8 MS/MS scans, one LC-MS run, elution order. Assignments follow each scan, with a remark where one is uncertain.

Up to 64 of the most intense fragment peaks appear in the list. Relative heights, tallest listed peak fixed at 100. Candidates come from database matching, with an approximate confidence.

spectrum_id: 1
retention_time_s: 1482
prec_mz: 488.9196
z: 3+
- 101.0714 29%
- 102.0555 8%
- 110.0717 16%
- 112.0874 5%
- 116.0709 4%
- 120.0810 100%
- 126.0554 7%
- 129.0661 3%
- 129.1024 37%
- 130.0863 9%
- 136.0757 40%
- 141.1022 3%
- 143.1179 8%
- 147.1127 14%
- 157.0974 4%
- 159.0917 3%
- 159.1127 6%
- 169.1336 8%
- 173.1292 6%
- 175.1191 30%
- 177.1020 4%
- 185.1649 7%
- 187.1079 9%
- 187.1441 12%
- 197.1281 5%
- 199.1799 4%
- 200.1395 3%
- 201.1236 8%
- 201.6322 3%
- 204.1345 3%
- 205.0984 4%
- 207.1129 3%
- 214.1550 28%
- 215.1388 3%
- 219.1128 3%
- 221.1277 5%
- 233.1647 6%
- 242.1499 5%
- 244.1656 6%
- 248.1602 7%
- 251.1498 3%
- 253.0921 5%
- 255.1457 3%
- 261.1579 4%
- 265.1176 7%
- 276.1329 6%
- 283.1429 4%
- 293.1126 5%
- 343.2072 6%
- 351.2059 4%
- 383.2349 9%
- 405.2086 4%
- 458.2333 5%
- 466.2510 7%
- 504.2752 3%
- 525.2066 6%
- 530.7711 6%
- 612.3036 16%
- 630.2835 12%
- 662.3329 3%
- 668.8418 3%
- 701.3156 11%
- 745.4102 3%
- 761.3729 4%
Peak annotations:
175.1191 y1 +R
201.6322 y3^2+ +AR
351.2059 y6^2+ +LAD
466.2510 y8^2+ +TE
530.7711 y9^2+ +E
612.3036 y10^2+ +Y
668.8418 y11^2+ +L
129.0661 b1 +(+57.02)-A
242.1499 b2 +L
405.2086 b3 +Y
101.0714 a1
214.1550 a2
102.0555 imm. E
112.0874 imm. R-17
136.0757 imm. Y
Proposed peptide: (+57.02)-ALYETELADARR - 0.85
Modifications: carbamidomethylation on the N-terminus
Share of listed intensity explained: 32%
Backbone bonds with an ion: 7 of 11
Protein's organism: Homo sapiens

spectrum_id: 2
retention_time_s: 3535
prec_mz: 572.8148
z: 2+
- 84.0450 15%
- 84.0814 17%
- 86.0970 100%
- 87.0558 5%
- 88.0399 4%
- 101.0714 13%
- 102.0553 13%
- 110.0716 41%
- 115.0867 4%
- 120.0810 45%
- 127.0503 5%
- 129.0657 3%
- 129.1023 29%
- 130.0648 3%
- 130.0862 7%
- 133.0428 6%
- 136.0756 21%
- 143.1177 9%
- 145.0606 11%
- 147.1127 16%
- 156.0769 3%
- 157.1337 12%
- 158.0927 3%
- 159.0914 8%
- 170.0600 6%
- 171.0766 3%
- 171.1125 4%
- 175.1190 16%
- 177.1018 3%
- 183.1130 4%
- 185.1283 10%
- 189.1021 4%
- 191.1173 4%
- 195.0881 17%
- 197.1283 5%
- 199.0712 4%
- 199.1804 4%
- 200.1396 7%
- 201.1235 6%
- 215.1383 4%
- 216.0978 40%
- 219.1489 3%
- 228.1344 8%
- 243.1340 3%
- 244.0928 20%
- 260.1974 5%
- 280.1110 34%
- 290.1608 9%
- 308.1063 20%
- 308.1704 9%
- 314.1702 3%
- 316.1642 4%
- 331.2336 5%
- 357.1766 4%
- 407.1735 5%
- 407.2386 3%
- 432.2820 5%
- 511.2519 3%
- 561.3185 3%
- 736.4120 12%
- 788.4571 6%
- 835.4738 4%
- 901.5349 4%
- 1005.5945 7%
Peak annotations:
147.1127 y1 +K
260.1974 y2 +I
331.2336 y3 +A
432.2820 y4 +T
561.3185 y5 +E
788.4571 y7 +NI
901.5349 y8 +L
244.0928 b2 +(+57.02)-DA
357.1766 b3 +L
129.1023 y1-18
130.0862 y1-17
145.0606 a1
216.0978 a2
84.0450 imm. E-18
84.0814 imm. K-17
86.0970 imm. L/I
87.0558 imm. N
88.0399 imm. D
102.0553 imm. E
Proposed peptide: (+57.02)-DALNIETAIK - 0.65

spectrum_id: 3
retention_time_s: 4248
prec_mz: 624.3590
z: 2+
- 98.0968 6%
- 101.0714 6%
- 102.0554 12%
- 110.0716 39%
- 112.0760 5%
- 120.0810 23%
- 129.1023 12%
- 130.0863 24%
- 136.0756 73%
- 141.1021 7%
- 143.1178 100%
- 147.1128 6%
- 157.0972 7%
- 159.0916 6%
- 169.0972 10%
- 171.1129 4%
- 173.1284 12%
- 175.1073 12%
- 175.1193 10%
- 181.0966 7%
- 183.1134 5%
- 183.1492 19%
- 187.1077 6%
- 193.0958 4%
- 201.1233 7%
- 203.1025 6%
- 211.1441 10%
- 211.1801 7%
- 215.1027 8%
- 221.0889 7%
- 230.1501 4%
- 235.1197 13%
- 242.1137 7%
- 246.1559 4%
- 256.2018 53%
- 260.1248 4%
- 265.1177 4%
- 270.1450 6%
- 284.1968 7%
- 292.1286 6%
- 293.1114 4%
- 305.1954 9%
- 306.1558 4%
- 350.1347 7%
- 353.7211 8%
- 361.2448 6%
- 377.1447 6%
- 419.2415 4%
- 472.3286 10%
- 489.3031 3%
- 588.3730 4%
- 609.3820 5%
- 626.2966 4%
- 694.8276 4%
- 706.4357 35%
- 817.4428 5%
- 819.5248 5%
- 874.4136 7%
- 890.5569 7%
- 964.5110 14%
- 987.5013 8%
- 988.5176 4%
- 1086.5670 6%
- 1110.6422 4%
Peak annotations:
147.1128 y1 +K
361.2448 y3 +TL
489.3031 y4 +Q
588.3730 y5 +V
817.4428 y7 +ND
964.5110 y8 +F
171.1129 b1 +(+57.02)-L
284.1968 b2 +L
988.5176 b8
129.1023 y1-18
130.0863 y1-17
143.1178 a1
256.2018 a2
377.1447 FND internal
101.0714 imm. Q
120.0810 imm. F
Proposed peptide: (+57.02)-LLFNDVQTLK - 0.40

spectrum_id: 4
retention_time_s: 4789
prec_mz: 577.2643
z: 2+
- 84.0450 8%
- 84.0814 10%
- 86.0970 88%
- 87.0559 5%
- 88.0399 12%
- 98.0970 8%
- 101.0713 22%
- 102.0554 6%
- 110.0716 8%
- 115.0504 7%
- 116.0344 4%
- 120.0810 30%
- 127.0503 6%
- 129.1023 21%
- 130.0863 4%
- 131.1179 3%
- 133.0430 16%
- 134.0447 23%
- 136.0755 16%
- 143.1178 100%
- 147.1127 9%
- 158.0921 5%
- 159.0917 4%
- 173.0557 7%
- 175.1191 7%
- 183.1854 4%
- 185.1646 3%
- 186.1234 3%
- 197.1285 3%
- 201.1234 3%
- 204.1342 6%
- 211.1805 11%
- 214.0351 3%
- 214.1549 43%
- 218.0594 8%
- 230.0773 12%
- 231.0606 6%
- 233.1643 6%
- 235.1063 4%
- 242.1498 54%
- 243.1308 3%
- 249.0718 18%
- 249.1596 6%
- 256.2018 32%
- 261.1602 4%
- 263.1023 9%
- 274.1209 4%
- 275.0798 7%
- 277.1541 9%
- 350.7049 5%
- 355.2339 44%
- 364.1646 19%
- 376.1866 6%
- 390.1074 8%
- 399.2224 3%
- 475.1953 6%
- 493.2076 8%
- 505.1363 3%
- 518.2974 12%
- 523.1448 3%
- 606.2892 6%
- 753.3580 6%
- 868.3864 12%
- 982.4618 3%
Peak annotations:
134.0447 y1 +D
249.0718 y2 +D
523.1448 y5 +C(+57.02)GG
242.1498 b2 +(+57.02)-AL
355.2339 b3 +L
518.2974 b4 +Y
116.0344 y1-18
231.0606 y2-18
505.1363 y5-18
101.0713 a1
214.1549 a2
87.0559 GG-28 internal
115.0504 GG internal
173.0557 GD internal
218.0594 C(+57.02)G internal
230.0773 GGD internal
249.1596 LY-28 internal
274.1209 LC(+57.02) internal
275.0798 C(+57.02)GG internal
277.1541 LY internal
390.1074 C(+57.02)GGD internal
86.0970 imm. L/I
88.0399 imm. D
133.0430 imm. C(cam)
136.0755 imm. Y
Proposed peptide: (+57.02)-ALLYLC(+57.02)GGDD - 0.75

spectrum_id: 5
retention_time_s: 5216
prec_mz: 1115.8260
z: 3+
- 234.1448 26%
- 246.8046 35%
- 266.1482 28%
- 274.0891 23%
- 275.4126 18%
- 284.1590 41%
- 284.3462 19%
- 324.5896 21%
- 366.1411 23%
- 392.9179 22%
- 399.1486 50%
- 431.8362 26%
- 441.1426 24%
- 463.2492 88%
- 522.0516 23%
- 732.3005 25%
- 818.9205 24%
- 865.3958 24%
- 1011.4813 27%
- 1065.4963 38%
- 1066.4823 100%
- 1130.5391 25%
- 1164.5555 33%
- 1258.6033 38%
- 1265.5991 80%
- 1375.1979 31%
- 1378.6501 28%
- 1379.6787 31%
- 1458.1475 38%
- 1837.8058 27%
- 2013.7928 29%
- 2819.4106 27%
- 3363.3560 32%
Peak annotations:
234.1448 y2 +SK
463.2492 y4 +TQ
865.3958 y7 +C(+57.02)IE
1065.4963 y9 +AE
1164.5555 y10 +V
1265.5991 y11 +T
1011.4813 y17^2+
284.1590 b3-18
399.1486 PEGD internal
732.3005 PEGDWF internal
Proposed peptide: LTSEPEGDWFC(+57.02)PEC(+57.02)EKITVAEC(+57.02)IETQSK as its M+2 isotope - 0.90
Modifications: carbamidomethylation on C11, carbamidomethylation on C14 and carbamidomethylation on C22
Share of listed intensity explained: 38%
Backbone bonds with an ion: 7 of 27
Protein's organism: Homo sapiens

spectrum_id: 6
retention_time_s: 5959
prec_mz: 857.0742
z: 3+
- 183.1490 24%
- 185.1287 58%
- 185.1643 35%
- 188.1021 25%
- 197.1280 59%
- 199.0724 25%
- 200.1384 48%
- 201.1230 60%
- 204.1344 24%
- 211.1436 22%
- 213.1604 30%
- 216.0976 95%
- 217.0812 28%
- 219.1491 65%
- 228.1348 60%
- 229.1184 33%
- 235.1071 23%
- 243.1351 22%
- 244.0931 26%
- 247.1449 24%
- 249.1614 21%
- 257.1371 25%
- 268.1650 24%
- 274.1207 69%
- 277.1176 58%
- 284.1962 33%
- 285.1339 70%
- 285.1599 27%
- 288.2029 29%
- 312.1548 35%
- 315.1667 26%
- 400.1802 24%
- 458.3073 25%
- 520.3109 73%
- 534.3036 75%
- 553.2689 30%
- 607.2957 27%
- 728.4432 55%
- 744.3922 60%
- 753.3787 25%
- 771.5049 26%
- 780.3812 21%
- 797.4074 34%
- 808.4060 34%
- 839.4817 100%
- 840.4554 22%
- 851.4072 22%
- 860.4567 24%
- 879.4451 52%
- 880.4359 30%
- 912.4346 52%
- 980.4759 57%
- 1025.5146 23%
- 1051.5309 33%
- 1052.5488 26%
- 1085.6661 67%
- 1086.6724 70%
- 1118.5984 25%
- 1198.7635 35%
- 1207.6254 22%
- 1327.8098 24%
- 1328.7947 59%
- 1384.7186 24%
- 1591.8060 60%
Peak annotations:
520.3109 y4
797.4074 y6 +YN
912.4346 y7 +D
1025.5146 y8 +I
780.3812 y6-17
Proposed peptide: KFVFEWDASEDTSIDYNPLYK as its M+2 isotope - 0.60

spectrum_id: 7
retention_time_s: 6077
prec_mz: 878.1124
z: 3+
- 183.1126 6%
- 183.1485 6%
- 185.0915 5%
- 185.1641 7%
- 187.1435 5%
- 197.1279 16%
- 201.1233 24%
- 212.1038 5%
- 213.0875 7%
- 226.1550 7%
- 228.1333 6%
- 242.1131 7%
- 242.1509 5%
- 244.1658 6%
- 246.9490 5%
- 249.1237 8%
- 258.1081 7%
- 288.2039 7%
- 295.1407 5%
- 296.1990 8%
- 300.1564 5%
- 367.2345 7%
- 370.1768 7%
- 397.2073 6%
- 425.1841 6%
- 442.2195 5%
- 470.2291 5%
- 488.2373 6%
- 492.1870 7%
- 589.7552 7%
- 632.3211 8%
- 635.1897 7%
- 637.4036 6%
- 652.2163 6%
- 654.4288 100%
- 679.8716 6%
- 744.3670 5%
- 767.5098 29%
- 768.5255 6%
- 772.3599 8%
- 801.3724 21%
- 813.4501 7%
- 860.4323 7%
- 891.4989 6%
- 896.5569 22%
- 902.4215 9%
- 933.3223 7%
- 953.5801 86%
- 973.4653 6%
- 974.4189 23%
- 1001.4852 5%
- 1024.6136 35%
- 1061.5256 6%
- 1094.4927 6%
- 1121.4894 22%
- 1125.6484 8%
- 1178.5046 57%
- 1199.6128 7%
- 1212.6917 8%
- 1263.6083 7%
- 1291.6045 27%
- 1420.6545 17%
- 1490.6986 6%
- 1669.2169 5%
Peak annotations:
288.2039 y2 +IR
654.4288 y6
767.5098 y7 +I
896.5569 y8 +E
953.5801 y9 +G
1024.6136 y10 +A
1125.6484 y11 +T
1212.6917 y12 +S
249.1237 b2 +TF
772.3599 b6
974.4189 b8 +SD
1121.4894 b9 +F
1178.5046 b10 +G
589.7552 b10^2+
1291.6045 b11 +L
1420.6545 b12 +E
637.4036 y6-17
744.3670 a6
183.1126 LS-18 internal
197.1279 PV internal
201.1233 LS internal
258.1081 AGE internal
296.1990 PVV internal
300.1564 GLE internal
367.2345 PVVA internal
397.2073 GEIP internal
Proposed peptide: TFSH(+57.02)ELSDFGLESTAGEIPVVAIR - 0.65; alternatively TFSHE(+57.02)LSDFGLESTAGEIPVVAIR - 0.05
The doubt is over which residue is modified.

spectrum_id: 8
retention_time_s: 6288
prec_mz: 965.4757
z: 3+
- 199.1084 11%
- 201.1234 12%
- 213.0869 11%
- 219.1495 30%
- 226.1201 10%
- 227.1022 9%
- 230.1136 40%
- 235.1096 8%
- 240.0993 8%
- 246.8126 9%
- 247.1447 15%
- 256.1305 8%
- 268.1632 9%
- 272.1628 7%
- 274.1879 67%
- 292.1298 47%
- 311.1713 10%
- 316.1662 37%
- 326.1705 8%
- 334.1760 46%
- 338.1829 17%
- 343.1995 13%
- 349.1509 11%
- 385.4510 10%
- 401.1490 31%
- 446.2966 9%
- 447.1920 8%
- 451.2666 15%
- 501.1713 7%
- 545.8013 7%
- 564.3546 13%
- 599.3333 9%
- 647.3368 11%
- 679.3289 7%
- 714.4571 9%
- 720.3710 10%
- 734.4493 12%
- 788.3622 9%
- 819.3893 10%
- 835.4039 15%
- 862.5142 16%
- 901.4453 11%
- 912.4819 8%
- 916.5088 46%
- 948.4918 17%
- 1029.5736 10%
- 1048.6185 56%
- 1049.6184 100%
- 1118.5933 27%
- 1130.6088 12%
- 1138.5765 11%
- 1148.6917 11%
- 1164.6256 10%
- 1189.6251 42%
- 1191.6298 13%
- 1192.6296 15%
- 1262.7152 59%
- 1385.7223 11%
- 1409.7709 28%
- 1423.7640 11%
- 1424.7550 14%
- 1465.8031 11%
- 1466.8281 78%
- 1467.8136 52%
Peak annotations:
274.1879 y2 +VR
714.4571 y6
916.5088 y8 +SD
1189.6251 y10 +C(+57.02)I
247.1447 b2 +VF
334.1760 b3 +S
316.1662 b3-18
219.1495 a2
Proposed peptide: VFSIPFHKDC(+57.02)GEDGLC(+57.02)ISDLVLDVR as its M+3 isotope - 0.90
Modifications: carbamidomethylation on C10 and carbamidomethylation on C16
Share of listed intensity explained: 22%
Backbone bonds with an ion: 6 of 24
Protein's organism: Homo sapiens

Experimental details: Sample species: Homo sapiens. Sample details: strain: HBLAK; material: cultured cells; genotype: empty vector control; health: benign urothelial; medium: CnT-Prime epithelial culture medium. Cleaved with trypsin. Fragment spectra were generated by HCD and measured on Q Exactive.